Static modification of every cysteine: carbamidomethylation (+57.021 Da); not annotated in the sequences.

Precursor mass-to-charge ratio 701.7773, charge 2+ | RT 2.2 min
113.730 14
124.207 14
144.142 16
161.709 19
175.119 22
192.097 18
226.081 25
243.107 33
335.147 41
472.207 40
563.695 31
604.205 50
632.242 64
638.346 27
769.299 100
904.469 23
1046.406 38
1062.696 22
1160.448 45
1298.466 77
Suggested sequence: NQNNYHCHCR
Confidence: 99%
Other contenders: n/a
Modifications: only the fixed ones
Formula: C54H79N23O18S2
Calculated mass: 1401.5415 Da
Precursor mass error: -1.0 ppm
Share of listed intensity explained: 57%
Bond coverage: 7 of 9
Measured neutral mass: 1401.540 Da
What each peak is: 769.30 is y5 | 632.24 is y4 | 1160.45 is y8 | 335.15 is y2 | 472.21 is y3 | 1046.41 is y7 | 243.11 is b2 | 226.08 is b2-NH3 | 175.12 is y1

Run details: Peptides were generated by digestion with trypsin. For these measurements the instrument was Orbitrap Fusion Lumos.